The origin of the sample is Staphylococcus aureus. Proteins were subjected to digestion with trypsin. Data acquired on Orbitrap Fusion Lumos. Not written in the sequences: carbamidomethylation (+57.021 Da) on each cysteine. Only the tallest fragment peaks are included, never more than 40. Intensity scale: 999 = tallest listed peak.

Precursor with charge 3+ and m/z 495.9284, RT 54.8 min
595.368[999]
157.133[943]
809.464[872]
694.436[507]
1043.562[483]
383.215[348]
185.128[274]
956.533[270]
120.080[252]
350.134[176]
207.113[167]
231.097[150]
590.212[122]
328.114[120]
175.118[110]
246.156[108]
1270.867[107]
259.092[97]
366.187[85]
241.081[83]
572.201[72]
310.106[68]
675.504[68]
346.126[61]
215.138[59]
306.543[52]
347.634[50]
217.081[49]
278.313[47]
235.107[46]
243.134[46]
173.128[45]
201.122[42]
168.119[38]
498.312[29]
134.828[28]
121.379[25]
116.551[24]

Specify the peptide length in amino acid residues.
The peptide is 13 residues long.

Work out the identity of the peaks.
175.118  y1 +R
246.156  y2 +A
383.215  y3 +H
595.368  y5 +VI
694.436  y6 +V
809.464  y7 +D
956.533  y8 +F
1043.562  y9 +S
185.128  b2 +AI
366.187  y3-NH3
157.133  a2
207.113  int. SF-CO
215.138  int. IE-CO
217.081  int. ES
231.097  int. EE-CO
235.107  int. SF
241.081  int. EE-H2O
243.134  int. IE
259.092  int. EE
328.114  int. EES-H2O
346.126  int. EES
350.134  int. SFD
120.080  Imm-F

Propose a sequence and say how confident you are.
* AIEESFDVVIHAR: 0.99

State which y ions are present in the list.
y1, y2, y3, y5, y6, y7, y8 and y9.

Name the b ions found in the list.
b2.

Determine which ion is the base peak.
For m/z 595.368, the assignment is y5: the last 5 residues (VIHAR), charge 1+.

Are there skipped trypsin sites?
No, none.